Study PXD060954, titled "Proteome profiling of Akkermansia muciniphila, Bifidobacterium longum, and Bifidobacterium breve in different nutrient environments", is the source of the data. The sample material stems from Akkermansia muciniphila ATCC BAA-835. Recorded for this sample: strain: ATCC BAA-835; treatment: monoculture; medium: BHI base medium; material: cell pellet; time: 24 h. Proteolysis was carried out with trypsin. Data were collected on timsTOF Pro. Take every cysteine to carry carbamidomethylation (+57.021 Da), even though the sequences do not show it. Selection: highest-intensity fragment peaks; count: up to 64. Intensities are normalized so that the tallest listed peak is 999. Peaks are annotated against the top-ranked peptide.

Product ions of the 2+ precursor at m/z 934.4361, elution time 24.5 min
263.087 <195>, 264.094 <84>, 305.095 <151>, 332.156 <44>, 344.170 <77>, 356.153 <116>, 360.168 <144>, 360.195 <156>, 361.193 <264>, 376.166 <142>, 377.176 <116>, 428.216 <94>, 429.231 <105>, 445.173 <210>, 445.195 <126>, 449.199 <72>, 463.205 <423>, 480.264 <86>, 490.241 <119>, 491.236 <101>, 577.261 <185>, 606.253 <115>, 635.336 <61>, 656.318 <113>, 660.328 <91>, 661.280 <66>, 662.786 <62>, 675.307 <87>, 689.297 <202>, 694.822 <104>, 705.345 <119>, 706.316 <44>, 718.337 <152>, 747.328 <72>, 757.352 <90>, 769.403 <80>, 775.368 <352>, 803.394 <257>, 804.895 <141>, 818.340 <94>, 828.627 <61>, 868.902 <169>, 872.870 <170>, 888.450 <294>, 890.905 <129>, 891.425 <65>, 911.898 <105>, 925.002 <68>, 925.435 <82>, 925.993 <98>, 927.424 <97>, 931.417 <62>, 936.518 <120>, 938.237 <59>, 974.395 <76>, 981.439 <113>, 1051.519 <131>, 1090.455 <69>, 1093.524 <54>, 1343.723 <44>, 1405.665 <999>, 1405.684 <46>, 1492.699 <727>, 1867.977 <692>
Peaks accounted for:
361.193 → y2 +WR
490.241 → y3 +E
775.368 → y6 +DGL
888.450 → y7 +I
1051.519 → y8 +Y
1405.665 → y11 +PEQ
1492.699 → y12 +S
803.394 → y13(2+) +I
868.902 → y14(2+) +M
263.087 → b2 +MM
376.166 → b3 +I
463.205 → b4 +S
689.297 → b6 +PE
344.170 → y2-NH3
757.352 → y6-H2O
694.822 → y11-NH3(2+)
445.195 → b4-H2O
925.435 → precursor-H2O(2+)
449.199 → internal-YIDG
Best hit: MMISPEQYIDGLEWR - 99%
Modifications: none | Calculated monoisotopic mass: 1866.8644 Da | Precursor error: -3.6 ppm | Share of listed intensity explained: 49% | Bond coverage: 10 of 14 | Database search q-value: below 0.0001 | Organism: Akkermansia muciniphila